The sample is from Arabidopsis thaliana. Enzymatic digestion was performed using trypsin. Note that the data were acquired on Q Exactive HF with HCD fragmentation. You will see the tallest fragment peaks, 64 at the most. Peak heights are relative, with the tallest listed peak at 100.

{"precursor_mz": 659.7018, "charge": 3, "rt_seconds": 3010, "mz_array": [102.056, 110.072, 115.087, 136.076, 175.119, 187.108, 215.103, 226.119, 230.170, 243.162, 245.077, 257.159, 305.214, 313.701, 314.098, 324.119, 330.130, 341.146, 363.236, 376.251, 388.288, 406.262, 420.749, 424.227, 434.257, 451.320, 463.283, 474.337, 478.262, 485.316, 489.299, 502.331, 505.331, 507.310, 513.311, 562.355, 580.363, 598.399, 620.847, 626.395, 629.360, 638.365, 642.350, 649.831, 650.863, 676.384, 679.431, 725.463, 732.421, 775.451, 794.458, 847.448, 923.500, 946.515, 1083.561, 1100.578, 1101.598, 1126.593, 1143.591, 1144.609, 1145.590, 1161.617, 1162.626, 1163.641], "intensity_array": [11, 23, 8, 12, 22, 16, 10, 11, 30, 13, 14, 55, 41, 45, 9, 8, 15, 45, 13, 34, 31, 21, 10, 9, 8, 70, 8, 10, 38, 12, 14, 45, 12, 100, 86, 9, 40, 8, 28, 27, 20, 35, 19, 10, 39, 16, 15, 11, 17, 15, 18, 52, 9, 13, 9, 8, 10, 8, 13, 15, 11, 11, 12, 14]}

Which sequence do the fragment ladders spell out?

Precursor (3+) at m/z 659.7018: neutral mass 1976.084 Da.

In the y series, reading runs from the C-terminus and begins at water plus a proton (19.018):
y1 451.320: +432.302 = K(+304.21)
y2 580.363: +129.043 = E
y3 679.431: +99.068 = V
y4 794.458: +115.027 = D
y5 923.500: +129.042 = E
Subtracting the last y ion from MH+: 1053.59 = a gap that this step does not resolve

b ions read from the N-terminal end; the starting point is a proton (1.007):
b1 376.251: +375.244 = A with the terminal +304.21
b2 513.311: +137.060 = H
b3 626.395: +113.084 = L/I
b4 725.463: +99.068 = V

Joining the ladders at b 725.463 and y 923.500: 329.14 = a gap that this step does not resolve

Sequence with mass gaps: (tmtpro)-AHLV<gap 329.14>EDVEK(tmtpro). Leu and Ile weigh the same, so both are written L.

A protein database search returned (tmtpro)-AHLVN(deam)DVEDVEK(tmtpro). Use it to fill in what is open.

329.14 Da is N(deam)DV, whose residues add up to 329.122.
The peptide's calculated mass is 1976.071 Da.

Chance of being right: 99%
Peak identities:
ion	m/z
y1	451.320
y2	580.363
y3	679.431
y4	794.458
y5	923.500
b1	376.251
b2	513.311
b2++	257.159
b3	626.395
b3++	313.701
b4	725.463
b4++	363.236
b5++	420.749
b6++	478.262
b9++	649.831
y2-H2O	562.355
a2	485.316
a3	598.399
int(VN(deam)D)	330.130
E immonium	102.056
H immonium	110.072
intact tag	305.214